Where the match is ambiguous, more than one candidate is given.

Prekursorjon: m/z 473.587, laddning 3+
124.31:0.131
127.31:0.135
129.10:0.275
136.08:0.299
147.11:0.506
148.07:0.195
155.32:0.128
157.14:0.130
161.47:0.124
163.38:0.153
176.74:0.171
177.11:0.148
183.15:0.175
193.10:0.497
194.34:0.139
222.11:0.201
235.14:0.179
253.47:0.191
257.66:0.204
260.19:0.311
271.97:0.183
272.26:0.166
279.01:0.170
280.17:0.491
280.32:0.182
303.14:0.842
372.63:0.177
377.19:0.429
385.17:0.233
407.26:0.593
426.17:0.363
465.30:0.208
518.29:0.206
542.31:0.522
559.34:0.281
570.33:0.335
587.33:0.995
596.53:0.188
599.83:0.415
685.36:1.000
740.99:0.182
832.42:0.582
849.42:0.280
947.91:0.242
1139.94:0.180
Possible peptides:
* [+57.0215]-YRPLFDYFLK (good)
Modifications: carbamidomethylation on the N-terminus; Molecular formula: C71H99N15O16; Bonds covered: 8 of 9; From protein: Isoleucine--tRNA ligase, cytoplasmic (IARS1, P41252); Protein positions: 289-298
Peak labels: 147.11 -> y1 +K | 260.19 -> y2 +L | 407.26 -> y3 +F | 570.33 -> y4 +Y | 685.36 -> y5 +D | 832.42 -> y6 +F | 599.83 -> y9++ +RPL | 377.19 -> b2 +[+57.0215]-YR | 587.33 -> b4 +PL | 849.42 -> b6 +FD | 129.10 -> y1-H2O | 193.10 -> a1 | 559.34 -> a4 | 426.17 -> internal FDY | 136.08 -> imm Y

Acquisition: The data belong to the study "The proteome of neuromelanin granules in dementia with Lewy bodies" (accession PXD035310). Organism of origin: Homo sapiens. The enzyme used for digestion was trypsin. Run on Orbitrap Fusion Lumos, fragmented with HCD.